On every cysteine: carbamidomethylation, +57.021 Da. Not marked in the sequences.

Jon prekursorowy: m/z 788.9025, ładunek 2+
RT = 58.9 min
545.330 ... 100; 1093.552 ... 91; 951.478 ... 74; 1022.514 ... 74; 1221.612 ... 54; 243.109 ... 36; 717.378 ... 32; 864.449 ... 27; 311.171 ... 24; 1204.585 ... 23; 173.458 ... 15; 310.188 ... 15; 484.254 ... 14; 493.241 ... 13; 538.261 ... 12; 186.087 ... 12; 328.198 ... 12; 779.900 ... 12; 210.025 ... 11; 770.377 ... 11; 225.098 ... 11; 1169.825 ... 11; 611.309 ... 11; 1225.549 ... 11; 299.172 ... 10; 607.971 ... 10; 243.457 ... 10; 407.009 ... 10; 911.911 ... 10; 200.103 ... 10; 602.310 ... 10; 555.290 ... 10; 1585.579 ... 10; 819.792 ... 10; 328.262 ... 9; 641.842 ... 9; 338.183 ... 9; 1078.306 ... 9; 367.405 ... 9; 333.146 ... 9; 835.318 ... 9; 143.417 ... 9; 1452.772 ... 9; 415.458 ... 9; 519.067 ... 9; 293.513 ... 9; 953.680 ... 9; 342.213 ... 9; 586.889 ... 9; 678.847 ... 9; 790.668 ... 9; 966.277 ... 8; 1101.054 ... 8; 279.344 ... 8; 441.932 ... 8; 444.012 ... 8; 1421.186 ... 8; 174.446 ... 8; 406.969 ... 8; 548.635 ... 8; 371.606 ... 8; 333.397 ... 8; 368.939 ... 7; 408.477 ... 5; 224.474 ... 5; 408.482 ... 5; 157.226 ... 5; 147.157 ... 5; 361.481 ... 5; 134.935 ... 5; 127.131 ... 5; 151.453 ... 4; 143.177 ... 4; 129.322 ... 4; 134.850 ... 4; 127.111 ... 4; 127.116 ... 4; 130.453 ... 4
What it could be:
  ANGLQAASFGDPSTLK - high, 99%
Elemental formula: C68H109N19O24
Calculated monoisotopic mass: 1575.7893 Da
Source protein: Serine protease, DegP (cbdbA1217, A0A916NVM3)
Position in protein: 171-186
Taxon: Dehalococcoides mccartyi
Order taken from the database: A1-N2, G10-D11, P12-K16
Matched peaks:
186.09 → b2
200.10 → QA internal
225.10 → b3-H2O
243.11 → b3
299.17 → GLQ internal
338.18 → b4-H2O
484.25 → b5
538.26 → b6-NH3
545.33 → y5
555.29 → b6
602.31 → y12-H2O^2
611.31 → y12^2
717.38 → y7
779.90 → precursor-H2O^2
864.45 → y8
951.48 → y9
1022.51 → y10
1093.55 → y11
1204.59 → y12-NH3
1221.61 → y12

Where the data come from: The sample material stems from Dehalococcoides mccartyi CBDB1. Sample details: strain: CBDB1; material: cells; medium: carbonate-buffered synthetic medium with acetate, hydrogen and 1,2,3-trichlorobenzene. The enzyme used for digestion was trypsin.